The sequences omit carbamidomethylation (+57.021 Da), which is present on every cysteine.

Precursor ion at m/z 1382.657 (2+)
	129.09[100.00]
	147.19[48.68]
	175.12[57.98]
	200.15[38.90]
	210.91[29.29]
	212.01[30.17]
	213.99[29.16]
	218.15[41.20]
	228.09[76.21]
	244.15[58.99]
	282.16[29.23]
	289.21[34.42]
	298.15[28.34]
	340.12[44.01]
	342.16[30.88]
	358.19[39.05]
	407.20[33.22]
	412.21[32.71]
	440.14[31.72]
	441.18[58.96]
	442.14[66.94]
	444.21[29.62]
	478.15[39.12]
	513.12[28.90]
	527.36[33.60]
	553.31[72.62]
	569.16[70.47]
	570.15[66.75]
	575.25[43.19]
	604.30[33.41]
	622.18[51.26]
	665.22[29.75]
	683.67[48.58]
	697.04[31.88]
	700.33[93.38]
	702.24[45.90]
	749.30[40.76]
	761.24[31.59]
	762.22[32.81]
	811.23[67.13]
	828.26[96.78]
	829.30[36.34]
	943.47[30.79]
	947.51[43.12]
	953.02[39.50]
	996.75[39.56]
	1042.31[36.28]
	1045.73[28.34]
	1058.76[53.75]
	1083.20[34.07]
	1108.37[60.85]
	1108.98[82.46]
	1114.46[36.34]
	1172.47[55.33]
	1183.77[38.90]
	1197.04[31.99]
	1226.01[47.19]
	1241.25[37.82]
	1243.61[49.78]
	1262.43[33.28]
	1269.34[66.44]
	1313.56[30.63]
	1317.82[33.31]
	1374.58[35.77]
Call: NLSPNGGDKPTGELAAAIDDQFGSFDK
Confidence in the match: good
Modifications: none; Elemental formula: C119H182N32O44; Bond coverage: 9 of 26; Protein: Superoxide dismutase [Mn] (sodA, A0R652); Protein's organism: Mycolicibacterium smegmatis; Measured neutral mass: 2763.299 Da; Order not shown by the fragments: N1-L2, S3-P4, N5-E13, L14-A15, A16-D19, G23-D26
Fragment ions:
129.09	y1-H2O
147.19	y1
200.15	a2
210.91	b2-NH3
228.09	b2
298.15	b3-NH3
412.21	b4
553.31	y5
700.33	y6
749.30	y14++
828.26	y7
829.30	y7 13C
943.47	y8
1269.34	y25++
1313.56	y12

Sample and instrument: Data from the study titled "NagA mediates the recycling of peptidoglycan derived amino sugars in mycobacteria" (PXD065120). The sample analysed here came from Mycolicibacterium smegmatis. Sample details: material: whole cells; medium: Middlebrook 7H9; time: mid-exponential phase (OD600 0.8); genotype: nagA deletion mutant. Enzyme used for proteolysis: trypsin. Acquisition was done on Orbitrap Fusion. Low-resolution MS/MS; allow 0.5 m/z on fragment masses.